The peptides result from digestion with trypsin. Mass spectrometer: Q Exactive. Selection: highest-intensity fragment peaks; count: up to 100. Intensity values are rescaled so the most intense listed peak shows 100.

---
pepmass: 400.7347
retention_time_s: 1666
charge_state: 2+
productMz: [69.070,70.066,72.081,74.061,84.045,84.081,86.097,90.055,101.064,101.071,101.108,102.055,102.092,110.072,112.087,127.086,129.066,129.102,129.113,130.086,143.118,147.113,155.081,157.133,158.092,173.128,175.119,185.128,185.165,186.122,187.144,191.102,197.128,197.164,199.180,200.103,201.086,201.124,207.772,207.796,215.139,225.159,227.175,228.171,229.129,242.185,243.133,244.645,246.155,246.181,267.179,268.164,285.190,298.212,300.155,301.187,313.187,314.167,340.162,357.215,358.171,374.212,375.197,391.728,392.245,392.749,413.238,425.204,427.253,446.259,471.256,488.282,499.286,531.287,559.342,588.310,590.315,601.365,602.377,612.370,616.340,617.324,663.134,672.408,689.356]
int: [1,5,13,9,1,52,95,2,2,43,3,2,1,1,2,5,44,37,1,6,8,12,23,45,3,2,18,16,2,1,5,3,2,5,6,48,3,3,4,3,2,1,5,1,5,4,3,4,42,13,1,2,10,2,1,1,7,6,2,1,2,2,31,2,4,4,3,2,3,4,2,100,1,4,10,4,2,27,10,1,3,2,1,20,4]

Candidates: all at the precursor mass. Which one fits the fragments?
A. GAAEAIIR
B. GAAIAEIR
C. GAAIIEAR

C. Matched b and y ions by option: 6 for A, 9 for B and 11 for C.

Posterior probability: 99%
Peak labels: 488.282 = y4, 86.097 = imm L/I, 200.103 = b3, 157.133 = int. AI-CO, 129.066 = b2, 101.071 = a2, 246.155 = y2, 375.197 = y3, 601.365 = y5, 672.408 = y6, 175.119 = y1, 185.128 = int. AI, 285.190 = a4, 313.187 = b4, 199.180 = int. II-CO, 227.175 = int. II, 229.129 = y2-NH3, 244.645 = y4++, 243.133 = int. IE, 158.092 = y1-NH3, 427.253 = int. AIIE, 201.086 = int. EA, 471.256 = y4-NH3, 102.055 = imm E, 358.171 = y3-NH3, 215.139 = int. IE-CO, 112.087 = imm R-NH3, 298.212 = int. AII, 391.728 = parent-H2O++, 129.113 = imm R, 301.187 = y5++, 84.045 = imm E-H2O